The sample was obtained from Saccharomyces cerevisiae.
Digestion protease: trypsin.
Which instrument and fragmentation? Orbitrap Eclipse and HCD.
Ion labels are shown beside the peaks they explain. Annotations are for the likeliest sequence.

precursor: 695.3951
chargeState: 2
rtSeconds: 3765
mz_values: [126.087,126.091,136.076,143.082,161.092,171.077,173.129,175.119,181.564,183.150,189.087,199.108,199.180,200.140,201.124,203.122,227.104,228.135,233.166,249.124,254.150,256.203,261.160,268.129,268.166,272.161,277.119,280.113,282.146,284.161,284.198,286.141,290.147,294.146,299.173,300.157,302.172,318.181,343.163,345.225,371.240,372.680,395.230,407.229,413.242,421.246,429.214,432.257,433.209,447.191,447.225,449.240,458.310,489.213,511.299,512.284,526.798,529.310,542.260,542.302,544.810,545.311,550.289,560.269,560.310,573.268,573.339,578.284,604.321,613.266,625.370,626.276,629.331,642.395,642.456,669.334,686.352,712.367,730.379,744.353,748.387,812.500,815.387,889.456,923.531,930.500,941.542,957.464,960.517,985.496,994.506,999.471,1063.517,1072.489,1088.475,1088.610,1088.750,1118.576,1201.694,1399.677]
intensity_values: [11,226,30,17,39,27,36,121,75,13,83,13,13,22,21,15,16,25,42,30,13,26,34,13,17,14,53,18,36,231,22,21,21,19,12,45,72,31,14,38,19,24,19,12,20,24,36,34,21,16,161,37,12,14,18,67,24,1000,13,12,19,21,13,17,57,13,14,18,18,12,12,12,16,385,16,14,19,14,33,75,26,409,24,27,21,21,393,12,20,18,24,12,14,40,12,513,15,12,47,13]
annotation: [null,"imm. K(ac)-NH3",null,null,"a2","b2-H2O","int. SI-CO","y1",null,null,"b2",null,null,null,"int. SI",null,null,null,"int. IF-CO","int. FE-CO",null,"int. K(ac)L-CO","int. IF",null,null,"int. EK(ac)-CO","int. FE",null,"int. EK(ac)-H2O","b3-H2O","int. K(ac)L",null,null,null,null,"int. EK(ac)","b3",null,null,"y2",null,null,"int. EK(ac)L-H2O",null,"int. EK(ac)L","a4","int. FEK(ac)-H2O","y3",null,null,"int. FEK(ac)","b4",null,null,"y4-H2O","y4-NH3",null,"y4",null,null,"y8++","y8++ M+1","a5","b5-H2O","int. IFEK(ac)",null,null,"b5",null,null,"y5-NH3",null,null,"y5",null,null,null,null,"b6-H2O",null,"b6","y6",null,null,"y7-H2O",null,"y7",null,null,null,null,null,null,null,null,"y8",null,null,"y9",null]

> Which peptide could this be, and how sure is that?
1) TSIFEK(ac)LPSK(ac)R, 0.90